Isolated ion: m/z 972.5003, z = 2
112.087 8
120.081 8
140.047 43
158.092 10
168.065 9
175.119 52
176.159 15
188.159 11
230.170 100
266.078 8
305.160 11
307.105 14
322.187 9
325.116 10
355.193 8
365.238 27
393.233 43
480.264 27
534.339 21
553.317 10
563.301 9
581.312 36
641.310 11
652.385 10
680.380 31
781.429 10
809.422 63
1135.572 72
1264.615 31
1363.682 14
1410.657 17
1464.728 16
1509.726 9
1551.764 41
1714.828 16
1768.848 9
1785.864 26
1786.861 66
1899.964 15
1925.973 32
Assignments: y1 +R = 175.119, y2 +F = 322.187, y4 +VI = 534.339, y10 = 1135.572, y11 +E = 1264.615, y12 +V = 1363.682, y13 +T = 1464.728, y14 +S = 1551.764, b1 +[+229.1629]-Y = 393.233, b2 +S = 480.264, b3 +T = 581.312, b4 +V = 680.380, b5 +E = 809.422, b11 = 1410.657, b12 +V = 1509.726, y1-NH3 = 158.092, y2-NH3 = 305.160, b3-H2O = 563.301, a1 = 365.238, a3 = 553.317, a4 = 652.385, a5 = 781.429, imm. R-NH3 = 112.087, imm. F = 120.081, tag ion = 230.170
Proposed peptide: [+229.1629]-YSTVEP[+15.9949]STNGEVIFR
Reliability: 0.70
Could also be: other (0.30)

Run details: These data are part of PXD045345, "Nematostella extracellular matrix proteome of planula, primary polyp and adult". The biological material was derived from Nematostella vectensis. Sample details: material: decellularized mesoglea (extracellular matrix). The proteins underwent trypsin digestion. Data were collected on Q Exactive.